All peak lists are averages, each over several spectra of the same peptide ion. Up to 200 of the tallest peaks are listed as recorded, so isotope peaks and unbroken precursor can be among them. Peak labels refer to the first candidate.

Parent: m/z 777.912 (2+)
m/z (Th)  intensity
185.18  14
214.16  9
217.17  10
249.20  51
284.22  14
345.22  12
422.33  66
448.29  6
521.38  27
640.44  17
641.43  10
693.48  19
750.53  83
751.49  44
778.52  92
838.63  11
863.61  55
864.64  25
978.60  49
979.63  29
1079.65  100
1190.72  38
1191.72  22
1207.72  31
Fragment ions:
249.20	b2
422.33	y4
448.29	a4
521.38	y5
693.48	y7
750.53	y8
751.49	y8 13C
863.61	y9
864.64	y9 13C
978.60	y10
979.63	y10 13C
1079.65	y11
1190.72	b12
1191.72	b12 13C
1207.72	y12
Peptide: FTVQTDLGATVGAFK, probability 0.99
Formula: C71H111N17O22 | Cleavages seen: 10 of 14

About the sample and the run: Sample from Zea mays. Which fragmentation method? HCD. Fragment tolerance: 0.5 m/z.